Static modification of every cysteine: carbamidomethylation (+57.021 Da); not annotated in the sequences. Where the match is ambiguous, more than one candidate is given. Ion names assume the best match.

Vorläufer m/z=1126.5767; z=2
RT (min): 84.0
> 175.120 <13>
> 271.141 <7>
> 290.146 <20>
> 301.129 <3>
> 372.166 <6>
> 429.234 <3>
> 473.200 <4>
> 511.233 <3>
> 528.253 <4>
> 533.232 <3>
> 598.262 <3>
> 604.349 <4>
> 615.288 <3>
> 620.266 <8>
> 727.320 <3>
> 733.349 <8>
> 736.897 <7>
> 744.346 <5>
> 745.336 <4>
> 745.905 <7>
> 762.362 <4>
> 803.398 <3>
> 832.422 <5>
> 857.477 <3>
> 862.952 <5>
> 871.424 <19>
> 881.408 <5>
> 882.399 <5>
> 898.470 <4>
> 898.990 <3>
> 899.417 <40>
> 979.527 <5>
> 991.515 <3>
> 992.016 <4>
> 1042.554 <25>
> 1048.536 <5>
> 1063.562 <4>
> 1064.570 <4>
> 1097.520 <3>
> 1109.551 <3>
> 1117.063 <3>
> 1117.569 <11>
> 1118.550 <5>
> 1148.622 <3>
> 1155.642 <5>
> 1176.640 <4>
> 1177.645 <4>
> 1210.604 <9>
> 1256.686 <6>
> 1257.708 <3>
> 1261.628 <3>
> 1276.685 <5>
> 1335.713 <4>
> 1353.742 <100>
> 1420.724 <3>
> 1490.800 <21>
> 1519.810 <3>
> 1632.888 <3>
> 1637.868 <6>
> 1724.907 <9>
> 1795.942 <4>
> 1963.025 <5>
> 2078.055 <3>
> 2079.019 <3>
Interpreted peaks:
175.120: y1 +R
290.146: y2 +D
533.232: y5 +GAD
620.266: y6 +S
733.349: y7 +I
832.422: y8 +V
1042.554: y10 +PL
1155.642: y11 +L
1256.686: y12 +T
1353.742: y13 +P
1490.800: y14 +H
745.905: y14++
1637.868: y15 +F
1724.907: y16 +S
862.952: y16++
1795.942: y17 +A
898.470: y17++
991.515: y18++ +W
1048.536: y19++ +N
271.141: b3 +GVN
528.253: b5 +WA
615.288: b6 +S
762.362: b7 +F
899.417: b8 +H
1097.520: b10 +PT
1210.604: b11 +L
1519.810: b14 +PLV
1632.888: b15 +I
1963.025: b19
2078.055: b20 +D
736.897: y14-H2O++
2079.019: y19-NH3
511.233: b5-NH3
598.262: b6-NH3
744.346: b7-H2O
745.336: b7-NH3
881.408: b8-H2O
882.399: b8-NH3
871.424: a8
1117.569: prec-H2O++
301.129: internal NW
372.166: internal NWA
992.016: y18++ M+1
Proposed sequence: GVNWASFHPTLPLVISGADDR
Confidence in the match: 99%
Modifications: none; Formula: C102H154N28O30; Theoretical neutral mass: 2251.1386 Da; Precursor error: +0.1 ppm; Share of listed intensity explained: 85%; Cleavages seen: 16 of 20; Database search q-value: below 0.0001; Protein: Coatomer subunit alpha (CPC23, D8LL95); Protein positions: 210-230; Species: Ectocarpus siliculosus; Precursor neutral mass: 2251.139 Da; Stretches of unproven order: G1-V2, P12-L13, G17-D19

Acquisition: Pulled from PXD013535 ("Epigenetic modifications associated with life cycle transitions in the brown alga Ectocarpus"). Source species: Ectocarpus siliculosus. Recorded for this sample: strain: Ec32; material: histones from isolated nuclei; extract: acid-extracted histones, SDS-PAGE gel band, protease digest. Digestion: trypsin. Acquisition: HCD on Q Exactive HF-X.